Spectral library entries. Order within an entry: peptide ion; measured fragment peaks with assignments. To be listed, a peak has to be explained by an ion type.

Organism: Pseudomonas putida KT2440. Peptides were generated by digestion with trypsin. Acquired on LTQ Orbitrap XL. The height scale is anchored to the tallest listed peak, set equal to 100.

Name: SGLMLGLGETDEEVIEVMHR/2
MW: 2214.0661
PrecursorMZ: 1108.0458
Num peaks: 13
175.1189 19 y(1)
258.1450 57 b(3)
389.1843 21 b(4)
443.2185 22 y(3)
542.2894 18 y(4)
559.2891 10 b(6)
671.3288 28 y(5)
784.4067 11 y(6)
857.4077 10 y(15)^2
1357.6322 41 y(11)
1543.7012 100 y(13)
1656.8003 20 y(14)
1713.8038 77 y(15)
P(correct): 90%

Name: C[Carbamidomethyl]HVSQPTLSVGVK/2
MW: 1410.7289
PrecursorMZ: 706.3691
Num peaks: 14
110.0716 5 imm(H)
129.1015 5 y(1)-H2O
147.1126 8 y(1)
298.0958 100 b(2)
303.2025 10 y(3)
397.1633 52 b(3)
489.3010 5 y(5)
612.2576 9 b(5)
626.3550 6 y(12)^2
697.3649 6 p-H2O^2
697.8558 6 p-NH3^2
800.4852 42 y(8)
1015.5741 45 y(10)
1114.6465 30 y(11)
P(correct): 99%

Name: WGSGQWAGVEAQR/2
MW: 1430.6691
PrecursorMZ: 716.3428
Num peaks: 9
159.0915 75 imm(W)
175.1189 64 y(1)
374.2137 6 y(3)
503.2544 25 y(4)
659.3464 100 y(6)
707.3389 12 p-H2O^2
730.3857 87 y(7)
916.4666 65 y(8)
1245.5841 13 y(12)
P(correct): 99%